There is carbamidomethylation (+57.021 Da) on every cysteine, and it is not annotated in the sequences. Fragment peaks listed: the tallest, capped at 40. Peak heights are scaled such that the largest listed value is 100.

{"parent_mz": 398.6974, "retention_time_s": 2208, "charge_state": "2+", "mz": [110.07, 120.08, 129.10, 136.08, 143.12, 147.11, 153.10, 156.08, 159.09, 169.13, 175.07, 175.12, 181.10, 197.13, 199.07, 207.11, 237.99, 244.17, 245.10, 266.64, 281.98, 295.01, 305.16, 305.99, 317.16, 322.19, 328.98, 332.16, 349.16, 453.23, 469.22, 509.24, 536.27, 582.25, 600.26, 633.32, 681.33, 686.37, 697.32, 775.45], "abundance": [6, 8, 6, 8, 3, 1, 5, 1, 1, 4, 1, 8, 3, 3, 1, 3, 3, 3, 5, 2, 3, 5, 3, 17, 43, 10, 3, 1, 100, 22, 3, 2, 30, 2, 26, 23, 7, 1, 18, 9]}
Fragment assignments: y1 +R = 175.12; y2 +F = 322.19; y3 +M = 453.23; y4 +M(ox) = 600.26; y5 +P = 697.32; y5^2+ = 349.16; b2 +VP = 197.13; y2-17 = 305.16; y4-64 = 536.27; y4-18 = 582.25; y5-64 = 633.32; y5-64^2+ = 317.16; a2 = 169.13; int PM(ox) = 245.10; immonium F = 120.08
Interpretation: VPM(ox)MFR, likely, 75% / VPMM(ox)FR, long shot, 20%
The peaks do not settle the modification site.
Source protein: Serpin A12 (SERPINA12, Q8IW75) | Location: 238-243 | Taxon: Homo sapiens

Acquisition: Biological source: Homo sapiens. The proteins had been digested by trypsin. The peptide ions were fragmented by HCD.